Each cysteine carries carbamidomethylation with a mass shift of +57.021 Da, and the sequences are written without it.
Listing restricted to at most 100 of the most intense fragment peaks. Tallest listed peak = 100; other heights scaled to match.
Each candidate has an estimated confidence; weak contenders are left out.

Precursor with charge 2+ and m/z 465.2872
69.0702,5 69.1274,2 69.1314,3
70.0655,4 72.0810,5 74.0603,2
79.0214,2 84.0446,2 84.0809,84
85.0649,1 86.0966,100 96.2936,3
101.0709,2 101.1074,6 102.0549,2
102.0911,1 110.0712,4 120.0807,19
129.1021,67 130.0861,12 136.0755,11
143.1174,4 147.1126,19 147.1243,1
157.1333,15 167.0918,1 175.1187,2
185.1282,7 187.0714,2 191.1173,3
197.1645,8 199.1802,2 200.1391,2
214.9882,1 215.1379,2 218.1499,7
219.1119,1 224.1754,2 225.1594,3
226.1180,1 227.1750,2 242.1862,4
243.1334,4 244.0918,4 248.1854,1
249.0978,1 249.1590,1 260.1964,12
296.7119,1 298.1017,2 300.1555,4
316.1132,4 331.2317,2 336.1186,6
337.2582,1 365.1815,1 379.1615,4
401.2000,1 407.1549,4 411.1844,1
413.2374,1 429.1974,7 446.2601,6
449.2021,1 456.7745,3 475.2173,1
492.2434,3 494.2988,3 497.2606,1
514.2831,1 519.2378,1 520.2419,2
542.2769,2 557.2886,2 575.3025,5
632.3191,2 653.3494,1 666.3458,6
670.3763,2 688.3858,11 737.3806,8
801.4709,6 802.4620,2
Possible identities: {"KLLEGELK": "firm"}
Share of listed intensity explained: 65%; Cleavages seen: 6 of 7; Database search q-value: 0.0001
Matched peaks: 147.11 -> y1 +K; 260.20 -> y2 +L; 446.26 -> y4 +GE; 575.30 -> y5 +E; 688.39 -> y6 +L; 801.47 -> y7 +L; 242.19 -> b2 +KL; 670.38 -> b6; 129.10 -> y1-H2O; 130.09 -> y1-NH3; 557.29 -> y5-H2O; 224.18 -> b2-H2O; 225.16 -> b2-NH3; 337.26 -> b3-H2O; 653.35 -> b6-NH3; 101.11 -> a1; 456.77 -> prec-NH3++; 298.10 -> EGE-H2O internal; 300.16 -> LEG internal; 316.11 -> EGE internal; 413.24 -> LLEG internal; 429.20 -> LEGE internal; 84.04 -> immonium E-H2O; 84.08 -> immonium K-NH3; 86.10 -> immonium L/I; 102.05 -> immonium E

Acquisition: Sample source (organism): Escherichia coli. Proteins were subjected to digestion with trypsin. The measurements used Q Exactive as the mass spectrometer and HCD for fragmentation.